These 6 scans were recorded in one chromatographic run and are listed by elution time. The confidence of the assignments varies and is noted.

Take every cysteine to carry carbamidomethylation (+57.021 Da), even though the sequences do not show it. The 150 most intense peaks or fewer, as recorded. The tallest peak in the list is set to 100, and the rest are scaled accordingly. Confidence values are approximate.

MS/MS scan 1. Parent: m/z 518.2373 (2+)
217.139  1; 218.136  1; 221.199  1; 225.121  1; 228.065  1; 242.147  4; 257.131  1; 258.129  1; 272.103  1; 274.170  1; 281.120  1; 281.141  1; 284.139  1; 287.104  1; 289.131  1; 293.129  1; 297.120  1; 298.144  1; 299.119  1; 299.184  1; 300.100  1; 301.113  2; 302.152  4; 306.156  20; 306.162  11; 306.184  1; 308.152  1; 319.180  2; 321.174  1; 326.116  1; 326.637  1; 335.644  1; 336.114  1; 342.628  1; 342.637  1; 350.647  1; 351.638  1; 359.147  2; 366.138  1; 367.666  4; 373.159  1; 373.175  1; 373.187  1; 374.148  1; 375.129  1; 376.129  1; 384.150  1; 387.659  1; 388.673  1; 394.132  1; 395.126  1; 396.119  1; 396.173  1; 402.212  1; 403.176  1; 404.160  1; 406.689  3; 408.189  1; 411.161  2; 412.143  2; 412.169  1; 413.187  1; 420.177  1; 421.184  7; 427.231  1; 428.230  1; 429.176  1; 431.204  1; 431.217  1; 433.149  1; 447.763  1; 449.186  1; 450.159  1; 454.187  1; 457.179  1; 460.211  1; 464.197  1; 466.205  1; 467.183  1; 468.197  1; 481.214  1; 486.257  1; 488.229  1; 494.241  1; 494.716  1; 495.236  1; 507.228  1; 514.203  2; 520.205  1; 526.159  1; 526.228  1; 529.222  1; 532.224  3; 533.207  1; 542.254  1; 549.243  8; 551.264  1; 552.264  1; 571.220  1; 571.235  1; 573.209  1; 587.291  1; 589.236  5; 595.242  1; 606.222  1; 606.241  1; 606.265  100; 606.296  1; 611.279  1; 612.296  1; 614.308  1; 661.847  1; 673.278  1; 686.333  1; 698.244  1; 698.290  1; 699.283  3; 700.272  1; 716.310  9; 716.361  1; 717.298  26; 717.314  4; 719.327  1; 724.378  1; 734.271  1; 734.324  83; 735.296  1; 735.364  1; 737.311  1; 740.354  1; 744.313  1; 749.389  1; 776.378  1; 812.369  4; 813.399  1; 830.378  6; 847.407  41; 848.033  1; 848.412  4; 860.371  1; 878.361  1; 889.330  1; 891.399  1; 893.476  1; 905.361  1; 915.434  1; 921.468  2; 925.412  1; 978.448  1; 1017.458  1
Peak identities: 284.139 is b3-H2O+ | 289.131 is y2-NH3+ | 301.113 is int GQD | 302.152 is b3+ | 306.162 is y2+ | 367.666 is y6++ | 373.187 is int MIQ | 403.176 is y3-H2O+ | 404.160 is y3-NH3+ | 413.187 is b4-NH3+ | 421.184 is y3+ | 427.231 is int IQGQ | 481.214 is y8-NH3++ | 549.243 is y4+ | 589.236 is y5-NH3+ | 606.265 is y5+ | 716.310 is y6-H2O+ | 717.298 is y6-NH3+ | 717.314 is y6-H2O+ M+1 | 734.324 is y6+ | 830.378 is y7-NH3+ | 847.407 is y7+ | 848.412 is y7+ M+1 | 978.448 is y8+
Possible identities: {"GMIQGQDMR": "very high"}

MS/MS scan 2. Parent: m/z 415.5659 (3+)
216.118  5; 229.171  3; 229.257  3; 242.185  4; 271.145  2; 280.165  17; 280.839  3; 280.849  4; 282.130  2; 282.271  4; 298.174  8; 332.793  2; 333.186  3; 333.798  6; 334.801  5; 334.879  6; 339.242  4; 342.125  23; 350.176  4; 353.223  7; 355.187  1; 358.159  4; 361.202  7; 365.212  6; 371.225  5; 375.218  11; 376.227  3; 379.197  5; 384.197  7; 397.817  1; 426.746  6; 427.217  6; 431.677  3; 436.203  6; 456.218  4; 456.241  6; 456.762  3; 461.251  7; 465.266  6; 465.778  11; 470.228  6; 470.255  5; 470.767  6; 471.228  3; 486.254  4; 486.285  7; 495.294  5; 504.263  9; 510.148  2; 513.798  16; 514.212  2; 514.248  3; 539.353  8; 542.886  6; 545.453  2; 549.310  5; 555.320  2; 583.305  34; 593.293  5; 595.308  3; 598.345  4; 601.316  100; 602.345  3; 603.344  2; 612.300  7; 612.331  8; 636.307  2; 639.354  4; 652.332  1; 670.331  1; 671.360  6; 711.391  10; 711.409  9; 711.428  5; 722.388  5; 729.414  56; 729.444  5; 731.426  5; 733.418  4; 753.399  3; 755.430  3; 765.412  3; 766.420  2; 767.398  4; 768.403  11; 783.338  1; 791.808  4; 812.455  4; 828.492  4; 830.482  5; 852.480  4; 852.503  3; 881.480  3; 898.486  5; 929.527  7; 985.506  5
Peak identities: 242.185 is y2-H2O+ | 280.165 is int PTV-H2O | 298.174 is int PTV | 358.159 is int EDL | 365.212 is y6++ | 371.225 is b7++ | 375.218 is y3+ | 456.762 is y8-NH3++ | 465.266 is y8++ | 486.254 is y4-H2O+ | 504.263 is y4+ | 513.798 is y9++ | 549.310 is y10++ | 583.305 is y5-H2O+ | 601.316 is y5+ | 711.409 is y6-H2O+ | 729.414 is y6+ | 828.492 is y7+ | 929.527 is y8+ | 985.506 is b9+
Possible identities: {"FAPTVKPEDLK": "very high"}

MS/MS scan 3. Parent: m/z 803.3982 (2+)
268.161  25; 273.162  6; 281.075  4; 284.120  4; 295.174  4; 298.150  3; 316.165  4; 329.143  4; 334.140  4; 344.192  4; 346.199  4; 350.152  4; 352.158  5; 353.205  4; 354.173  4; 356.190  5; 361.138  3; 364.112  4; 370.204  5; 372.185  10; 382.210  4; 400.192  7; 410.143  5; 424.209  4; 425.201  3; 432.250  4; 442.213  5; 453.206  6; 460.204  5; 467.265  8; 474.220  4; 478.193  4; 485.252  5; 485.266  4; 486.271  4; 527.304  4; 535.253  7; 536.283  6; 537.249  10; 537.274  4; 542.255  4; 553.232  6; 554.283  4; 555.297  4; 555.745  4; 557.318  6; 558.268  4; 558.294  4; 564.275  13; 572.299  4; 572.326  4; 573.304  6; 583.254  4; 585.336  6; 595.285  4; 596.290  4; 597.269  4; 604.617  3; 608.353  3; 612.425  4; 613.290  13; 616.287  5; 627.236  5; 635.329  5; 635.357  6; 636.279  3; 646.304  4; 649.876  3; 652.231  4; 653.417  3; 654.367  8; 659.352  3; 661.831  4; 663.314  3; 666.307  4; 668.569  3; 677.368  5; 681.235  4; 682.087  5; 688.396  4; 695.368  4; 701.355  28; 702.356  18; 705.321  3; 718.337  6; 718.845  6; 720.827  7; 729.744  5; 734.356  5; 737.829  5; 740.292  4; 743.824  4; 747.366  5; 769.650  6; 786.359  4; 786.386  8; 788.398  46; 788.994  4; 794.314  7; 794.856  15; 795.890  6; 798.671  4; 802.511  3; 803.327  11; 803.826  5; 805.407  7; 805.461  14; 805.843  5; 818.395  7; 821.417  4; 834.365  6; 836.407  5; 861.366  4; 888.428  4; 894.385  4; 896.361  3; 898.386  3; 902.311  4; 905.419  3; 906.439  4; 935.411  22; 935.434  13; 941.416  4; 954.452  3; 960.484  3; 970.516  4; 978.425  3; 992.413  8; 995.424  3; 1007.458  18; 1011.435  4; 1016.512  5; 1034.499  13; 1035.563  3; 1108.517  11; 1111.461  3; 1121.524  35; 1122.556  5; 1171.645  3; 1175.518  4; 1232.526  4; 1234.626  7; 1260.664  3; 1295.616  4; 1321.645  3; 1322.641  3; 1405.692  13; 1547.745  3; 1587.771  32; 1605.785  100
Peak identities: 334.140 is int SVM[Oxidation] | 344.192 is a4+ | 354.173 is b4-H2O+ | 372.185 is b4+ | 432.250 is y4+ | 467.265 is b5-H2O+ | 485.266 is b5+ | 554.283 is b6-H2O+ | 572.299 is b6+ | 701.355 is y7+ | 702.356 is y7+ M+1 | 718.337 is y14++ | 718.845 is y14++ M+1 | 788.398 is y8+ | 818.395 is b8+ | 888.428 is b9-NH3+ | 905.419 is b9+ | 935.434 is y9+ | 1034.499 is y10+ | 1121.524 is y11+ | 1234.626 is y12+ | 1321.645 is y13+ | 1322.641 is y13+ M+1 | 1605.785 is prec+
Possible identities: {"AVNSLSVM[Oxidation]SPDGGLSR": "high"}

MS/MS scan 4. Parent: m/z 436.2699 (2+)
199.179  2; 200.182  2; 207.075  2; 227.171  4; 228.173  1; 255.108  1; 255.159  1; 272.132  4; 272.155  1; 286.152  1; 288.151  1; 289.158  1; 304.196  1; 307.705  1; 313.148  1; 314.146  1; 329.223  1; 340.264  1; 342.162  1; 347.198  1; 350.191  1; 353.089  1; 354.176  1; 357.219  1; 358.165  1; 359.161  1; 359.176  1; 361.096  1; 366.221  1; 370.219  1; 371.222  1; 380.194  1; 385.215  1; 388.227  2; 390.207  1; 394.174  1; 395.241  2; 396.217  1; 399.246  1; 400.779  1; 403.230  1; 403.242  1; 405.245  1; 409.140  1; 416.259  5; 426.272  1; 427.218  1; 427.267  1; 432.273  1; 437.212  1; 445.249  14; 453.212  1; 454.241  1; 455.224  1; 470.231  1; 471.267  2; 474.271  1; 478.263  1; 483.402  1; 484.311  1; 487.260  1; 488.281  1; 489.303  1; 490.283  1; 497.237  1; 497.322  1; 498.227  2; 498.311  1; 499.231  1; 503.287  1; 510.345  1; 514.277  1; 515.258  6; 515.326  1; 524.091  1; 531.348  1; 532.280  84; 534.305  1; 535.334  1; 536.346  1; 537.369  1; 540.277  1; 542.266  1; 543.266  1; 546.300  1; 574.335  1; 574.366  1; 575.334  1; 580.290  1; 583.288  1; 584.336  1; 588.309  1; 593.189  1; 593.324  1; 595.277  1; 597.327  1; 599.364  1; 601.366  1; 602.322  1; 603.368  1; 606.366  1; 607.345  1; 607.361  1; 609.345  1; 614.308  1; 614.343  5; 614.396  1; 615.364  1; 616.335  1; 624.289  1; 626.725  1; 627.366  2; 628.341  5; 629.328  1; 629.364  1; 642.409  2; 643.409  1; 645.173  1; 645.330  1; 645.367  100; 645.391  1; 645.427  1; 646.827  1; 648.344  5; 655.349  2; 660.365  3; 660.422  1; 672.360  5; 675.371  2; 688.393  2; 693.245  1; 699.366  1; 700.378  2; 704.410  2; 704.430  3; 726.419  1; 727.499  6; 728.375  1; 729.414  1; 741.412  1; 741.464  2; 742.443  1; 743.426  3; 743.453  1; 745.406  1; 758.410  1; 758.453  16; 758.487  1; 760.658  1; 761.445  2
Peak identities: 199.179 is a2+ | 227.171 is b2+ | 228.173 is b2+ M+1 | 272.132 is y2-NH3+ | 289.158 is y2+ | 370.219 is y3-H2O+ | 388.227 is y3+ | 427.267 is prec-H2O++ | 445.249 is y4+ | 484.311 is b5+ | 514.277 is y5-H2O+ | 515.258 is y5-NH3+ | 532.280 is y5+ | 627.366 is y6-H2O+ | 628.341 is y6-NH3+ | 645.367 is y6+ | 741.412 is y7-NH3+ | 758.453 is y7+
Possible identities: {"LLISGVNR": "very high"}

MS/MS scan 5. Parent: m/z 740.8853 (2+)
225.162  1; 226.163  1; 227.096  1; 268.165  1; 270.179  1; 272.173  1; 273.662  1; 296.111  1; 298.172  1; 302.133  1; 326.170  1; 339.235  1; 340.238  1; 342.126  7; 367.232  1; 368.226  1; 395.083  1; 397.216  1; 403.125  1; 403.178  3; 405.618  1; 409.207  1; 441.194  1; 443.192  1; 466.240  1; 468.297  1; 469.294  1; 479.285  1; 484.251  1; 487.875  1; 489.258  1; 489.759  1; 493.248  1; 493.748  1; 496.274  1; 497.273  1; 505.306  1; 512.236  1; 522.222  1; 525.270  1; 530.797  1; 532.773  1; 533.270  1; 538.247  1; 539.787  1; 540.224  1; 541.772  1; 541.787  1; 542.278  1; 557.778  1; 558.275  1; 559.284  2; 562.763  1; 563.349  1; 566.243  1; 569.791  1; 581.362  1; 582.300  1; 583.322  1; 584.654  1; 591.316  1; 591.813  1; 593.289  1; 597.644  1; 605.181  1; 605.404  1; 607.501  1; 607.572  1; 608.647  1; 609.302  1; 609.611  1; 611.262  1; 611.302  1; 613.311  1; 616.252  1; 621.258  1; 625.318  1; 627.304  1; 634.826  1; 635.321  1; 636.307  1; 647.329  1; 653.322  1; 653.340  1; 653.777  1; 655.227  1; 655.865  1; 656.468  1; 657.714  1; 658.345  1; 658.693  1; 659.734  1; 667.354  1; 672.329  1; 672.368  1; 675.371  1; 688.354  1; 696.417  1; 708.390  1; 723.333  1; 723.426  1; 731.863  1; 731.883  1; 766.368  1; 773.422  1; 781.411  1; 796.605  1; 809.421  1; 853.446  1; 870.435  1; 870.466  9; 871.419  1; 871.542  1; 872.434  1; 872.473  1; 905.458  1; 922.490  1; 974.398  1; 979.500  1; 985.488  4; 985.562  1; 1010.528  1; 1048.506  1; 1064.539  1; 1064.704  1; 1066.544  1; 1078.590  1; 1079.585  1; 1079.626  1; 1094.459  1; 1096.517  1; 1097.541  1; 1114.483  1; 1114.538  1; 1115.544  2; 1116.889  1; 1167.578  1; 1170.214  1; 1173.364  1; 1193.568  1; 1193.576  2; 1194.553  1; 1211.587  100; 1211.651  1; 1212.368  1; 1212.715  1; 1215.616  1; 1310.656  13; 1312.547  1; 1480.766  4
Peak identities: 270.179 is b3+ | 367.232 is b4+ | 409.207 is y7++ | 557.778 is y10++ | 558.275 is y10++ M+1 | 731.883 is prec-H2O++ | 1096.517 is y10-H2O+ | 1114.538 is y10+ | 1193.576 is y11-H2O+ | 1194.553 is y11-NH3+ | 1211.587 is y11+ | 1480.766 is prec+
Possible identities: {"GVLPPAELEVDADR": "low"}

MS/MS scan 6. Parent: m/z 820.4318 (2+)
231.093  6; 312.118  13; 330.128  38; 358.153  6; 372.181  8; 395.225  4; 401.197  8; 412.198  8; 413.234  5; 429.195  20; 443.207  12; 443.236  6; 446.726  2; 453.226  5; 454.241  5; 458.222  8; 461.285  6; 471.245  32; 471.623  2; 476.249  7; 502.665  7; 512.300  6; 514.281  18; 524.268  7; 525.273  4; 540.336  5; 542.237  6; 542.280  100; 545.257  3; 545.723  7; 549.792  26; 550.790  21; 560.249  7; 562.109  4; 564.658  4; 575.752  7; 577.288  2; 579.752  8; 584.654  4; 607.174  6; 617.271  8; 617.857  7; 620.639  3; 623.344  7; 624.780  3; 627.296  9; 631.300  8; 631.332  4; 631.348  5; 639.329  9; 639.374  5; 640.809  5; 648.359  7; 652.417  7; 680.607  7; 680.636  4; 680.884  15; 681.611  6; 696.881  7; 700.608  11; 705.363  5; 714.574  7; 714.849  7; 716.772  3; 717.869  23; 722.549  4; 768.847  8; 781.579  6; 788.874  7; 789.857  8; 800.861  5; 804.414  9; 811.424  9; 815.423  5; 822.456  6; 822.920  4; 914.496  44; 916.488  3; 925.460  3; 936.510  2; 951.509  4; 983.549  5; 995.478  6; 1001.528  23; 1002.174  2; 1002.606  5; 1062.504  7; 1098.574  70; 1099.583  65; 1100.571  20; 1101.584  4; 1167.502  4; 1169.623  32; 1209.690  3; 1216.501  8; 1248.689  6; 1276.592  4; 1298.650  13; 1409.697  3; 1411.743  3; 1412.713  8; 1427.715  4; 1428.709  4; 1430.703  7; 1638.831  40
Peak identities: 312.118 is int EEA-H2O | 330.128 is int EEA | 429.195 is int LDEA | 453.226 is b4-H2O+ | 471.245 is b4+ | 476.249 is y4+ | 524.268 is b5-H2O+ | 525.273 is b5-H2O+ M+1 | 542.280 is b5+ | 549.792 is y10++ | 623.344 is int PSPLLD | 639.329 is b6+ | 705.363 is y13-H2O++ | 811.424 is prec-H2O++ | 914.496 is y8+ | 936.510 is b9+ | 1001.528 is y9+ | 1098.574 is y10+ | 1099.583 is y10+ M+1 | 1169.623 is y11+ | 1298.650 is y12+ | 1409.697 is y13-H2O+ | 1427.715 is y13+ | 1428.709 is y13+ M+1
Possible identities: {"VIEEAPSPLLDEATR": "very high"}

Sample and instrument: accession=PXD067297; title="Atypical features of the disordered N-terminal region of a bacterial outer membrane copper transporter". Taxonomy: Caulobacter vibrioides NA1000. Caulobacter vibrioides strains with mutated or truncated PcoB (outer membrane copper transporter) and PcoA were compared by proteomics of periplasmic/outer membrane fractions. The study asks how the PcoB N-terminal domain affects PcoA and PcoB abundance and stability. The sample: strain: NA1000; medium: PYE. The proteins had been digested by trypsin. The experiment used timsTOF Pro as its mass spectrometer.